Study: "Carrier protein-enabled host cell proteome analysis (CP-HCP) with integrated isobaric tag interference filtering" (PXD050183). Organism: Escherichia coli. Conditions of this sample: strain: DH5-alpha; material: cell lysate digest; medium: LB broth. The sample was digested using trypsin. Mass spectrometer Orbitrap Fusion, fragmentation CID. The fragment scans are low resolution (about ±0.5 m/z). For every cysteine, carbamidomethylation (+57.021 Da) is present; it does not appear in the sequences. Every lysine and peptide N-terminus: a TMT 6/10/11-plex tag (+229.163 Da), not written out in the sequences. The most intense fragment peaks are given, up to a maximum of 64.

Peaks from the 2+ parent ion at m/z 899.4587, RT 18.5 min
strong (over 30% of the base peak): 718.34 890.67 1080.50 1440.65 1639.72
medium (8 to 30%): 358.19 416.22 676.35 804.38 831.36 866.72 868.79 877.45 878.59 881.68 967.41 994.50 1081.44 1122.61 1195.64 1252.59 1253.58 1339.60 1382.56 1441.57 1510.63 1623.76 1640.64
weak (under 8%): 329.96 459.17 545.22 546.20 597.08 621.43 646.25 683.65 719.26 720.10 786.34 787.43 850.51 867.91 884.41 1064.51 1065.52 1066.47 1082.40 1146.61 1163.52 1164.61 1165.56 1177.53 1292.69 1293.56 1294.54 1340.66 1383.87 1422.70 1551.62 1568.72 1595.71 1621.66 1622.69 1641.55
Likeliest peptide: QTSGDLYQMEQIR
Probability correct: 0.99
Modified residues: only the fixed ones | Calculated mass: 1796.8930 Da | Precursor mass error: +5.5 ppm | Matched intensity: 68% | Backbone bonds with an ion: 12 of 12 | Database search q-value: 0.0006 | From protein: N-acetylneuraminate lyase (nanA, P0A6L5) | Location: 166-178 | Organism: Escherichia coli | Measured neutral mass: 1796.903 Da
Identified fragments: b1 at 358.19, y3 at 416.22, b2 at 459.17, y4 at 545.22, b3 at 546.20, y5 at 676.35, b5 at 718.34, b5 M+1 at 719.26, y6-H2O at 786.34, y6-NH3 at 787.43, y6 at 804.38, b6 at 831.36, precursor-H2O^2 at 890.67, y7 at 967.41, b7 at 994.50, y8 at 1080.50, y8 M+1 at 1081.44, b8 at 1122.61, y9-H2O at 1177.53, y9 at 1195.64, y10 at 1252.59, b9 at 1253.58, y11 at 1339.60, y11 M+1 at 1340.66, b10 at 1382.56, y12-H2O at 1422.70, y12 at 1440.65, y12 M+1 at 1441.57, b11 at 1510.63, a12 at 1595.71, b12 at 1623.76